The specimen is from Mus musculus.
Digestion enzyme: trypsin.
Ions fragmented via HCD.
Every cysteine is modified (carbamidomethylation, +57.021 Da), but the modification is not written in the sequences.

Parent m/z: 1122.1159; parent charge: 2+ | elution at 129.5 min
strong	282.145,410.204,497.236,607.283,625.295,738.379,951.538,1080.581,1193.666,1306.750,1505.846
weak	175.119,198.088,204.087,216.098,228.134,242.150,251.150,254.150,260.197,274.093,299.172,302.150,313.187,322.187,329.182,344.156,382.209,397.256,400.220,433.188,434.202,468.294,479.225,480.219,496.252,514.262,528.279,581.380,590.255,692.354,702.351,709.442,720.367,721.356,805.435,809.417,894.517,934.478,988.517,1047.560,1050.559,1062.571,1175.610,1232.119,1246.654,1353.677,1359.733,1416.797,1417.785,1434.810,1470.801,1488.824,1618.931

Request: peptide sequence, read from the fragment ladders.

The precursor m/z of 1122.1159 at charge 2+ translates to a neutral mass of 2242.217 Da.

Reading from the C-terminal end, the y series starts at water plus a proton (19.018):
y2 260.197: +241.179 = a mass that would fit K + L/I
y3 397.256: +137.059 = H
y4 468.294: +71.038 = A
y5 581.380: +113.086 = L/I
y6 709.442: +128.062 = Q
y8 894.517: +185.075 = a mass that would fit A + N, or G + Q
y9 951.538: +57.021 = G
y10 1080.581: +129.043 = E
y11 1193.666: +113.085 = L/I
y12 1306.750: +113.084 = L/I
y13 1434.810: +128.060 = Q
y14 1505.846: +71.036 = A
y15 1618.931: +113.085 = L/I
MH+ exceeds the last y ion by 624.29, corresponding to an unread stretch

Stepping through the b ions from the N-terminus, beginning from a proton (1.007):
b 282.145: +281.138 = an unread stretch
b 410.204: +128.059 = Q
b 497.236: +87.032 = S
b 625.295: +128.059 = Q
b 738.379: +113.084 = L/I
b 809.417: +71.038 = A
b 1050.559: +241.142 = a mass that would fit L/I + Q

Together the steps give [gap 281.138]QSQLAQLLEG[gap 185.075]QLAH[gap 241.179], with each open stretch written as its mass. Any L could be I.

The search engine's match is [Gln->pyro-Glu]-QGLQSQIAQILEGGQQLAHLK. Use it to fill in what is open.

281.138 = [Gln->pyro-Glu]-QGL (calculated 281.138)
185.075 = GQ (calculated 185.080)
241.179 = LK (calculated 241.179)
Peptide mass: 2242.207 Da (calculated).

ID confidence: confident, 99%
Fragment annotation: 198.09 = internal QS-H2O, 216.10 = internal QS, 242.15 = internal LQ, 251.15 = internal HL, 254.15 = a3, 260.20 = y2, 282.15 = b3, 299.17 = internal GLQ, 313.19 = internal QIA, 322.19 = internal LAH, 329.18 = internal LQS, 344.16 = internal QSQ, 382.21 = a4, 397.26 = y3, 400.22 = internal SQIA, 410.20 = b4, 468.29 = y4, 479.23 = b5-H2O, 497.24 = b5, 581.38 = y5, 607.28 = b6-H2O, 625.30 = b6, 709.44 = y6, 720.37 = b7-H2O, 721.36 = b7-NH3, 738.38 = b7, 809.42 = b8, 894.52 = y8, 951.54 = y9, 1050.56 = b10, 1062.57 = y10-H2O, 1080.58 = y10, 1193.67 = y11, 1306.75 = y12, 1416.80 = y13-H2O, 1417.79 = y13-NH3, 1434.81 = y13, 1488.82 = y14-NH3, 1505.85 = y14, 1618.93 = y15